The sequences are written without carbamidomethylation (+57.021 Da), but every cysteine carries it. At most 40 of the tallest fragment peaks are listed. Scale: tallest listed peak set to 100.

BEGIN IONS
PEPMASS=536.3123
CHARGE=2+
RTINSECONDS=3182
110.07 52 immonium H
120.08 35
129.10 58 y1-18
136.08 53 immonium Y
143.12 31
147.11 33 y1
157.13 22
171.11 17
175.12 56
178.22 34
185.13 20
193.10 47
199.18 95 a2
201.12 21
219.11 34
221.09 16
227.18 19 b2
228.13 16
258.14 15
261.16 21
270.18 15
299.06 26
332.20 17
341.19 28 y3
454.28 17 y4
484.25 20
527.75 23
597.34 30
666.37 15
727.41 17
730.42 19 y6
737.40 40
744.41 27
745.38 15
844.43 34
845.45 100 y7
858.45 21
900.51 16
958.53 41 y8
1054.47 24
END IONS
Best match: IIDYILHGK
How sure: firm
Modified residues: none
Chemical formula: C51H82N12O13
Calculated mass: 1070.6124 Da
Precursor error: -2.2 ppm
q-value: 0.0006
Protein: Cone cGMP-specific 3',5'-cyclic phosphodiesterase subunit alpha' (PDE6C, P51160)
Location: 320-328

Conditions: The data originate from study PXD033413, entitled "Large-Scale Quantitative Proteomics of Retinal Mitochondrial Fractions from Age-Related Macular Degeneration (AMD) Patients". Source organism: Homo sapiens. The sample: material: retinal pigment epithelium, organelle-enriched fraction; clinical group: early AMD (Minnesota Grading System stage 2). Cleaved with trypsin. For these measurements the instrument was Orbitrap Fusion Lumos.